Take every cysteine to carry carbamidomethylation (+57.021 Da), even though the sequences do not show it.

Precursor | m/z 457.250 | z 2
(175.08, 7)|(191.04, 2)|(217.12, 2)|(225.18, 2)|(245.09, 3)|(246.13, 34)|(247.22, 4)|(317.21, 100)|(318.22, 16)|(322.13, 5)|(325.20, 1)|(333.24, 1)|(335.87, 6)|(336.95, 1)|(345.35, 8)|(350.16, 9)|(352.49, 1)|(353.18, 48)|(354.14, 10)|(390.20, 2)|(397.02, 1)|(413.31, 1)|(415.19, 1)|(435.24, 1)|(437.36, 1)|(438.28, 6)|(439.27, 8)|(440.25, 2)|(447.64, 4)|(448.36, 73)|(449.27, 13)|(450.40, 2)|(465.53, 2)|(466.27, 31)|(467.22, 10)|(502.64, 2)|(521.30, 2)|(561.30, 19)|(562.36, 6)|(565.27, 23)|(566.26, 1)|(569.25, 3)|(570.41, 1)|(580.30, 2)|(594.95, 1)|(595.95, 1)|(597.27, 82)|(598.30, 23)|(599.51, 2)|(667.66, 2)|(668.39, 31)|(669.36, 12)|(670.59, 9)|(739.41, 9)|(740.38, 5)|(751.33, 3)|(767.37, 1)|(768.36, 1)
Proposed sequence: (-17.03)-QLQLMAAR
Confidence: very high, 99%
Could also be: none
Mods: cyclisation to pyroglutamate on the N-terminus; Molecular formula: C39H68N12O11S; Calculated monoisotopic mass: 912.4851 Da; Share of listed intensity explained: 68%; Bonds covered: 6 of 7; Protein match: Low-CO2 inducible protein LCIC (LciC, Q75NZ1); Location: 342-349; Measured neutral mass: 912.485 Da; Order not fixed by the main ion series: Q1-L2
Annotated peaks:
- y3, 317.21
- b5, 597.27
- b3, 353.18
- y2, 246.13
- b4, 466.27
- b6, 668.39
- b5 M+1, 598.30
- y5, 561.30
- b6 M+1, 669.36
- b4 M+1, 467.22
- b3 M+1, 354.14
- b7, 739.41
- y6(2+), 345.35
- y1, 175.08
- y5 M+1, 562.36
- a4, 438.28
- b7 M+1, 740.38
- a5, 569.25
- b5-NH3, 580.30

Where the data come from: Organism(s): Chlamydomonas reinhardtii. Recorded for this sample: run type: fraction series; strain: UTEX 2337 (cell wall-less); material: whole cells; extract: nuclear extract (CelLytic PN kit); method: size exclusion fractionation (BioSep-SEC-s4000), Orbitrap Fusion; fraction: 27. Digest: trypsin. MS2 resolution: low (0.5 m/z tolerance).